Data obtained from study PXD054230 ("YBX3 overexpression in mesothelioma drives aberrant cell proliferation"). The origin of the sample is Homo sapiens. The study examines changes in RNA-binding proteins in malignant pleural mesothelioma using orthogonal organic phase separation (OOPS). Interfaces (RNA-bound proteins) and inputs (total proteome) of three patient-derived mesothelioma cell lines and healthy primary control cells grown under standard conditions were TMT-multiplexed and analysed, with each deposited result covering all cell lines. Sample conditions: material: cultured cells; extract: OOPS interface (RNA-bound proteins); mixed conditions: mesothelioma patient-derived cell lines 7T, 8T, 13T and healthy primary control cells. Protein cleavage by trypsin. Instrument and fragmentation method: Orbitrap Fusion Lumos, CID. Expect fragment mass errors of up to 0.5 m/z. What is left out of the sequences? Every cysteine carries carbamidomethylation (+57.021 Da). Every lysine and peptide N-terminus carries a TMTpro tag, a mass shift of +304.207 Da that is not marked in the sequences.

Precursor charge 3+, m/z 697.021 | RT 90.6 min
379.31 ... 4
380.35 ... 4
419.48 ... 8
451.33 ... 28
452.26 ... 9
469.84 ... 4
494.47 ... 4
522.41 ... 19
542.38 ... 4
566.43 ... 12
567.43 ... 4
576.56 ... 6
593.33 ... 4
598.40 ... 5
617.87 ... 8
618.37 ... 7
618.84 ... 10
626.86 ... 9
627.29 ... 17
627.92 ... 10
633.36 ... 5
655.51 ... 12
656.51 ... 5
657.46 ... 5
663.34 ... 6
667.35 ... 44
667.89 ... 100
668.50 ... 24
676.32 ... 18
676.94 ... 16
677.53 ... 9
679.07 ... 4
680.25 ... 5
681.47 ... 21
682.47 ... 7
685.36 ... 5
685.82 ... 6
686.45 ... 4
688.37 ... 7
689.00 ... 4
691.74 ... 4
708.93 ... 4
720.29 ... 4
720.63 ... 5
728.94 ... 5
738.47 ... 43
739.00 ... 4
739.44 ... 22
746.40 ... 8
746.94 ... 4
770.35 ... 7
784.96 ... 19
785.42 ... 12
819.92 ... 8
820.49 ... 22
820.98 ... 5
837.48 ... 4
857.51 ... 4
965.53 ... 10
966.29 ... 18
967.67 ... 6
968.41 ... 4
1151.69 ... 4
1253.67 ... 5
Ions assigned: b9-18^2 667.35; y4 738.47; y1 451.33; y3 681.47; b9^2 676.32; b8^2 627.29; y2 566.43; b8-18^2 617.87; y5^2 419.48; b4 770.35; y3 isotope 682.47; y5 837.48; b7 1151.69; y6^2 469.84; b5 857.51
Best hit: FCGTSFFTVGDDK
Confidence: confident
Lower-ranked matches: n/a
PTMs: only the fixed ones
Elemental formula: C82[13C]14H143N17[15N]4O28S
Theoretical neutral mass: 2088.0483 Da
Bond coverage: 8 of 12
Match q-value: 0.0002
Source protein: DDB1- and CUL4-associated factor 13 (DCAF13, Q9NV06)
Protein's organism: Homo sapiens
Neutral mass: 2088.041 Da
Order not shown by the fragments: F1-T4